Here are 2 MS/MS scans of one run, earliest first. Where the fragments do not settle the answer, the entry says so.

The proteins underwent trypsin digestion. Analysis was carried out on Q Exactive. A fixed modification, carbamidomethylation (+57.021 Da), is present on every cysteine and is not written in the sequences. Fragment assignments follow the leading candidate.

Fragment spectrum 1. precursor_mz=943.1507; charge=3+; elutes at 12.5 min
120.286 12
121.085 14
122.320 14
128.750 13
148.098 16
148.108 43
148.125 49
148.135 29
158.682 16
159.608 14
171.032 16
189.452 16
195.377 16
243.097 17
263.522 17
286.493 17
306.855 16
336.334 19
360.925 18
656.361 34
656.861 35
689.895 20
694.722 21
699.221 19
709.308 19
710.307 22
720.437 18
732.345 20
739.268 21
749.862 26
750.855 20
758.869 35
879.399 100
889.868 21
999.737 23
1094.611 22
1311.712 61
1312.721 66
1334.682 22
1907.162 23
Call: unknown
Observed mass: 2826.430 Da

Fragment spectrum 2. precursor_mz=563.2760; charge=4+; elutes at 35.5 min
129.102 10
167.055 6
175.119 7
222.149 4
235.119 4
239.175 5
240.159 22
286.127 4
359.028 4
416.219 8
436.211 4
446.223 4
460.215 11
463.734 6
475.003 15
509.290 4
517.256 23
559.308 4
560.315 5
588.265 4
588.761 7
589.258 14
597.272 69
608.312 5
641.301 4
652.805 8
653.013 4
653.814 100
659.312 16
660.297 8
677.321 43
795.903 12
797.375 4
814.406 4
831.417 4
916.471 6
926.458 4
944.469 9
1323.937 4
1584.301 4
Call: unassigned
Observed mass: 2249.075 Da